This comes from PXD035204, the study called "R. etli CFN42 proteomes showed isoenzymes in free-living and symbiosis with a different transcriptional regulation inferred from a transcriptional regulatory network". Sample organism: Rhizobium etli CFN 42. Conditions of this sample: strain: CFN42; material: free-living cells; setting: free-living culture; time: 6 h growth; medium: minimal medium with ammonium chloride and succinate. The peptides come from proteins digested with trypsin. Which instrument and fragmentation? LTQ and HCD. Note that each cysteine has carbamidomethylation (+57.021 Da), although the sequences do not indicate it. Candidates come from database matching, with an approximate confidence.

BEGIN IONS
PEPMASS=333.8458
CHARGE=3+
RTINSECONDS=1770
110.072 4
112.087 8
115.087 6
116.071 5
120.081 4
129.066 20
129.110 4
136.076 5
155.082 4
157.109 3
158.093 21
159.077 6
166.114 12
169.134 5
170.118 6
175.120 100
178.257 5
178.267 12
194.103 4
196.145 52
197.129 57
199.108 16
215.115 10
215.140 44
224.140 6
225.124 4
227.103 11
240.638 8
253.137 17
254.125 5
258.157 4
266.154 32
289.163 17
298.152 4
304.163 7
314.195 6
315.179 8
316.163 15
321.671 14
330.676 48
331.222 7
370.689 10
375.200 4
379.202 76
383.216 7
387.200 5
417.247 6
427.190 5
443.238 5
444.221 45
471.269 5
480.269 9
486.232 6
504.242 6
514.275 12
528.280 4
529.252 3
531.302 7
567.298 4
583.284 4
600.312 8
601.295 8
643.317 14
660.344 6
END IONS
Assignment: EIPEAERR
Probability correct: 99%
Mods: none; Theoretical neutral mass: 998.5145 Da; Matched intensity: 55%; From protein: CTP synthase (pyrG, Q2K871); Residues: 214-221; Taxon: Rhizobium etli; Order not shown by the fragments: E1-I2, A5-E6
Fragment assignments:
| m/z | ion |
|---|---|
| 175.12 | y1 |
| 331.22 | y2 |
| 166.11 | y2++ |
| 531.30 | y4 |
| 266.15 | y4++ |
| 660.34 | y5 |
| 330.68 | y5++ |
| 379.20 | y6++ |
| 253.14 | y6+++ |
| 157.11 | y1-H2O |
| 158.09 | y1-NH3 |
| 314.20 | y2-NH3 |
| 443.24 | y3-NH3 |
| 514.28 | y4-NH3 |
| 643.32 | y5-NH3 |
| 321.67 | y5-H2O++ |
| 370.69 | y6-NH3++ |
| 225.12 | b2-H2O |
| 215.14 | a2 |
| 199.11 | int. PE-CO |
| 227.10 | int. PE |
| 486.23 | int. EAER |
| 583.28 | int. PEAER |
| 112.09 | immonium R-NH3 |